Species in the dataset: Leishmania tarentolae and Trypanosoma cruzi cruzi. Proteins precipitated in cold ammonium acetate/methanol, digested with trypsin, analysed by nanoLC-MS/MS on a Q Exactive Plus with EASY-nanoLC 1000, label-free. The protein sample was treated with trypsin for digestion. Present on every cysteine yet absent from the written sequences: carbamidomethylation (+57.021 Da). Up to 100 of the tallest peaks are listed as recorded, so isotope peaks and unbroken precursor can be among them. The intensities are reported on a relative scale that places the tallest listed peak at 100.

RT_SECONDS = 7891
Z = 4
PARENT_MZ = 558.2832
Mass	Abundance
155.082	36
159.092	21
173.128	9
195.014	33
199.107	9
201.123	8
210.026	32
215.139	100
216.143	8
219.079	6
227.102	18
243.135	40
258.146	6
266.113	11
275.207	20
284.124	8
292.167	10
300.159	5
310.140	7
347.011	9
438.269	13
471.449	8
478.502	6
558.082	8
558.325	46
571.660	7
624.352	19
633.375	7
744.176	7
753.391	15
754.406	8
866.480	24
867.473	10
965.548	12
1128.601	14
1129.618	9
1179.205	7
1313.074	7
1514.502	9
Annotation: 275.207 [y2], 438.269 [y3], 624.352 [y4], 753.391 [y5], 866.480 [y6], 965.548 [y7], 1128.601 [y8], 243.135 [b2], 300.159 [b3], 215.139 [a2], 155.082 [int. GP], 199.107 [int. PE-CO], 219.079 [int. SM], 227.102 [int. PE], 258.146 [int. EK], 266.113 [int. EGP-H2O], 284.124 [int. EGP], 292.167 [int. KY], 159.092 [immonium W], 216.143 [a2 iso1]
Hits:
1) LEGPETSMEKYVLEWYKK (confidence 0.99)
Monoisotopic mass: 2229.1028 Da; Intensity explained: 62%; Backbone bonds with an ion: 9 of 17; Residues the ladder does not order: L1-E2, P4-K10